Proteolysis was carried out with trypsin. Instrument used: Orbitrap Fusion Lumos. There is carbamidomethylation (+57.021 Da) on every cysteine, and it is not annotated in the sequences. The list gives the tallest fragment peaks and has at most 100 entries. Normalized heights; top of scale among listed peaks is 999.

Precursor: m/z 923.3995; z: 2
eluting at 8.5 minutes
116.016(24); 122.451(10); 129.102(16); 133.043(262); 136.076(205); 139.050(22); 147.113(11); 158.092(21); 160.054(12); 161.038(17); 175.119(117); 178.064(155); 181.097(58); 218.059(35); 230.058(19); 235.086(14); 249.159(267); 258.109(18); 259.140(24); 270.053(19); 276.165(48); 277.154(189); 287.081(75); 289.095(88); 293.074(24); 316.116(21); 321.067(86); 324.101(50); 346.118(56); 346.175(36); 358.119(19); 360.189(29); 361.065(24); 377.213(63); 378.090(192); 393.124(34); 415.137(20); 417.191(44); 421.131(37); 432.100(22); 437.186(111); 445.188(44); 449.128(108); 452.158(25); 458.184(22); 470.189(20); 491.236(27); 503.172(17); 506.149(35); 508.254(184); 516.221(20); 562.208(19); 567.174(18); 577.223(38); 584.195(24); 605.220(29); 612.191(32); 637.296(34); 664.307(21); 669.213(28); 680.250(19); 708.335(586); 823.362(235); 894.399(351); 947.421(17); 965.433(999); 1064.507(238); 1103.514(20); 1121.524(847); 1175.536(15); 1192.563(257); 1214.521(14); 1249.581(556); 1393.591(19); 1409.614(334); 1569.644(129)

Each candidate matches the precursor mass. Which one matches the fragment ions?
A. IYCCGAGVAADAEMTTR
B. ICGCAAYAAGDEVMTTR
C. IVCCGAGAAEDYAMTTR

Answer: A
How many b and y ions does each candidate match? 17 for A, 5 for B and 4 for C.

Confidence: 0.99
Identified fragments: 133.04 = imm. C(cam), 136.08 = imm. Y, 158.09 = y1-NH3, 175.12 = y1, 218.06 = int(CG), 249.16 = a2, 258.11 = int(AAD), 276.17 = y2, 277.15 = b2, 289.10 = int(CGA), 293.07 = int(CC-CO), 316.12 = int(DAE), 321.07 = int(CC), 324.10 = int(YC), 346.12 = int(CGAG), 360.19 = y3-NH3, 377.21 = y3, 378.09 = int(CCG), 437.19 = b3, 449.13 = int(CCGA), 508.25 = y4, 637.30 = y5, 708.34 = y6, 823.36 = y7, 894.40 = y8, 947.42 = y9-H2O, 965.43 = y9, 1064.51 = y10, 1103.51 = y11-H2O, 1121.52 = y11, 1175.54 = y12-NH3, 1192.56 = y12, 1249.58 = y13, 1409.61 = y14, 1569.64 = y15